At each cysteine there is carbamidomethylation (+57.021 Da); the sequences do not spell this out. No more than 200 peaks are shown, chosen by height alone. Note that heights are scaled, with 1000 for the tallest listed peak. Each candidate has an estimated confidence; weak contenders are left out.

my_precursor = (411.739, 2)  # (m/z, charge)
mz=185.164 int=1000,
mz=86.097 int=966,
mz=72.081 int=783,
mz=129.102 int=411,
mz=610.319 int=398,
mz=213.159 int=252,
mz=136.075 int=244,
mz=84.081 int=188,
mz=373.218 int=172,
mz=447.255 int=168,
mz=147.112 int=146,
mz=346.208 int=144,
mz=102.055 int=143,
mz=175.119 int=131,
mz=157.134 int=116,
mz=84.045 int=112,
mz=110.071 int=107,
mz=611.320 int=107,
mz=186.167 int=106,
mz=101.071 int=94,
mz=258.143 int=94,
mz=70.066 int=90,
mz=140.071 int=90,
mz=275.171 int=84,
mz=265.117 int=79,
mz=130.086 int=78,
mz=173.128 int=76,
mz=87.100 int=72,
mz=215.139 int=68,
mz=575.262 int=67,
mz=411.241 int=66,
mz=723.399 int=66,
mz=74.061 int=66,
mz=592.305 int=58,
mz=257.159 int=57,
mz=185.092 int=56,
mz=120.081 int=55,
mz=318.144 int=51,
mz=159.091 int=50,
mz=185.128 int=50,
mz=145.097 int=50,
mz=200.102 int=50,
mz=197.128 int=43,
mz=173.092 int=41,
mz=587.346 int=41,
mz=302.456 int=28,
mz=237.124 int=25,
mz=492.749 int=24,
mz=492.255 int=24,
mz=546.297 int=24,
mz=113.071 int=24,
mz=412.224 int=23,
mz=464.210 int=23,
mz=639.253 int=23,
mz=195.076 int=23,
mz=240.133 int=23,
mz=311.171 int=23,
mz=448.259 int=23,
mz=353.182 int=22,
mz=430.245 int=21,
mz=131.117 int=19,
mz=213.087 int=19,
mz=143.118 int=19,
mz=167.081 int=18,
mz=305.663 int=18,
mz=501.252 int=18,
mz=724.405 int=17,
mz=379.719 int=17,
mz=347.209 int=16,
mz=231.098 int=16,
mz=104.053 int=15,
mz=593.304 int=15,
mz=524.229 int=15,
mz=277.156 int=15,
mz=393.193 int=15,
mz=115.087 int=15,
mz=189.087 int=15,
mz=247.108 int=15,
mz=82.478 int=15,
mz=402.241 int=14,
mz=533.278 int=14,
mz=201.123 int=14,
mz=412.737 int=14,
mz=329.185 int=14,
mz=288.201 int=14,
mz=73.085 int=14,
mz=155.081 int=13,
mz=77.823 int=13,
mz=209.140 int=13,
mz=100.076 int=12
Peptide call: VLYTAQK
Match probability: 99%
Runners-up: -
Modifications: none | Calculated monoisotopic mass: 821.4647 Da | Matched intensity: 75% | Bonds covered: 6 of 6 | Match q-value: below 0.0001 | From protein: Leucine-rich PPR motif-containing protein, mitochondrial (A0A7M7LV84) | Protein positions: 923-929 | Species: Nasonia vitripennis
Annotated peaks: 72.081 -> imm(V); 73.085 -> imm(V) isotope; 74.061 -> imm(T); 84.045 -> imm(Q-NH3); 84.081 -> imm(K-NH3); 86.097 -> imm(L/I); 87.100 -> imm(L/I) isotope; 101.071 -> imm(Q); 129.102 -> y1-H2O+; 130.086 -> y1-NH3+; 136.075 -> imm(Y); 145.097 -> TA-CO internal; 147.112 -> y1+; 155.081 -> TA-H2O internal; 173.092 -> TA internal; 185.164 -> a2+; 186.167 -> a2+ isotope; 200.102 -> AQ internal; 213.159 -> b2+; 237.124 -> YT-CO internal; 247.108 -> YT-H2O internal; 257.159 -> y2-H2O+; 258.143 -> y2-NH3+; 265.117 -> YT internal; 275.171 -> y2+; 277.156 -> LY internal; 305.663 -> y5++; 329.185 -> y3-NH3+; 346.208 -> y3+; 347.209 -> y3+ isotope; 447.255 -> y4+; 448.259 -> y4+ isotope; 464.210 -> YTAQ internal; 592.305 -> y5-H2O+; 593.304 -> y5-H2O+ isotope; 610.319 -> y5+; 611.320 -> y5+ isotope; 723.399 -> y6+; 724.405 -> y6+ isotope

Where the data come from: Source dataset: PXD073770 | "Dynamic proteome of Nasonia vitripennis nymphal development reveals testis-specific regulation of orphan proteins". Sampled organism(s): Nasonia vitripennis. Proteins were proteolysed with trypsin. The peptides were measured on Q Exactive HF.